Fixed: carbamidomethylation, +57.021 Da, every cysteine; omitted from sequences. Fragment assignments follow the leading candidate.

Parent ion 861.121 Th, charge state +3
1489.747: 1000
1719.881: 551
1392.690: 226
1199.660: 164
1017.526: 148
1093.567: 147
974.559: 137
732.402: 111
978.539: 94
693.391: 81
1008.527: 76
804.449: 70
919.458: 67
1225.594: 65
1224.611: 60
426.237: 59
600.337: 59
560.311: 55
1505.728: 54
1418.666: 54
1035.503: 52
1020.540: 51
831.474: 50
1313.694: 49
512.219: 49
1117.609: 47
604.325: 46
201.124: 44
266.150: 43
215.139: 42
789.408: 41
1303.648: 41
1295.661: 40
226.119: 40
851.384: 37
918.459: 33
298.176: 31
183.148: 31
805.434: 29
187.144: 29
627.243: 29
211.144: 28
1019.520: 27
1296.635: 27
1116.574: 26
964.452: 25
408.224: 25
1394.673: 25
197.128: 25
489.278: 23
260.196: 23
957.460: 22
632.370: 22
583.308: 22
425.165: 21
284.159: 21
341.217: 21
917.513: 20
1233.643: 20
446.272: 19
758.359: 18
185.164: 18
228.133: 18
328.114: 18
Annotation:
mz,ion
260.196,y2 +IK
604.325,y6
804.449,y8 +TV
917.513,y9 +I
974.559,y10 +G
1199.660,y12 +PQ
600.337,y12^2+
1313.694,y13 +N
211.144,b2 +PL
298.176,b3 +S
426.237,b4 +Q
693.391,b7 +PGI
1008.527,b10 +TVD
1233.643,y24-H2O^2+
408.224,b4-H2O
183.148,a2
Top candidate: PLSQPGITVDIM[+15.9949]NPQGITVASDAIK
Match confidence: 0.99
Modified residues: oxidation on M12 | Theoretical neutral mass: 2580.3469 Da | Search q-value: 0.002 | Protein: Complement C3 (c3a.2, Q3MU74) | Protein positions: 157-181 | Residues whose order the peaks leave open: P1-L2, P5-I7, T8-D10, I11-M12, P14-Q15, T18-V19, A20-A23, I24-K25

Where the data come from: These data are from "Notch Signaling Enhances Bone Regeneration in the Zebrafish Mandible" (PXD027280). Sample origin: Danio rerio. Sample conditions: material: regenerating mandible tissue. Proteolytic enzyme: trypsin. The measurements were made on Q Exactive HF. Multiply charged fragments may be listed at their singly charged m/z, since the data were charge-deconvoluted.